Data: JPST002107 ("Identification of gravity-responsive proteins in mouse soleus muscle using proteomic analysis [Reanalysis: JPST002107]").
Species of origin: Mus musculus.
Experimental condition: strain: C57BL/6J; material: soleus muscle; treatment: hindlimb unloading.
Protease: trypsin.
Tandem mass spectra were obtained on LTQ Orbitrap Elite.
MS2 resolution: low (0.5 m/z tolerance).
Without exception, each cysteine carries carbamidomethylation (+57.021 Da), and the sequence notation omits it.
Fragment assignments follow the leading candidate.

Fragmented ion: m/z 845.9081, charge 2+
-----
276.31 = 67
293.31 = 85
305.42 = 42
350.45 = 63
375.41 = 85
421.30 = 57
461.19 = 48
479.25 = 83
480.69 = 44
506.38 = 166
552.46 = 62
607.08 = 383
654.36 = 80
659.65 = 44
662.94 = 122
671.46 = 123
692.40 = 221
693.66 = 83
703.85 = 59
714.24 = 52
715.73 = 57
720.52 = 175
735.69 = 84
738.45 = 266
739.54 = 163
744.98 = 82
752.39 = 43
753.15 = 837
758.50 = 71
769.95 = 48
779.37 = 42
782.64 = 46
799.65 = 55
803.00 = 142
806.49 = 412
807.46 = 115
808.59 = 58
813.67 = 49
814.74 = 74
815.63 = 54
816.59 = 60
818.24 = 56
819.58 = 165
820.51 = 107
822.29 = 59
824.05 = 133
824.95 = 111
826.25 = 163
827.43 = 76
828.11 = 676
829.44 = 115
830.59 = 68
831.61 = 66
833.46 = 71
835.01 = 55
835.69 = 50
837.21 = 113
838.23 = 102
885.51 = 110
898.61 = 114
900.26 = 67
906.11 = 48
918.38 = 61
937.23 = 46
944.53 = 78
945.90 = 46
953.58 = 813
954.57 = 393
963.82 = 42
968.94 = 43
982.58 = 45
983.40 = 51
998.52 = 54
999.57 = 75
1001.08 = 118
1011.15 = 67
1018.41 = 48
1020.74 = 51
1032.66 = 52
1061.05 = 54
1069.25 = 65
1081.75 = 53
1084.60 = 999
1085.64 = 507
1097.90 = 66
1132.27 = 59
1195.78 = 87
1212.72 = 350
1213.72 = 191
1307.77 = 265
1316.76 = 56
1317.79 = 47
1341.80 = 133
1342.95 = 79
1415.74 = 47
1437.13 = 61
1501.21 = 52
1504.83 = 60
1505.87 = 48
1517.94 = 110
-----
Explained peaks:
276.31,y2
375.41,y3
479.25,b4
506.38,y4
607.08,y9(2+)
671.46,y10(2+)
692.40,y5
720.52,b6-18
738.45,b6
739.54,b6 13C
753.15,y11(2+)
806.49,y6
807.46,y6 13C
837.21,parent-18(2+)
885.51,b7
953.58,y7
954.57,y7 13C
982.58,b8-17
999.57,b8
1084.60,y8
1085.64,y8 13C
1212.72,y9
1213.72,y9 13C
1316.76,b10
1317.79,b10 13C
1341.80,y10
1342.95,y10 13C
1415.74,b11
1504.83,y11
1505.87,y11 13C
Assignment: SVYEKMFNWMVTR
Confidence in the match: 0.99
Modified residues: none
Theoretical neutral mass: 1689.8007 Da
Precursor mass error: +0.5 ppm
Backbone bonds with an ion: 10 of 12
Precursor neutral mass: 1689.802 Da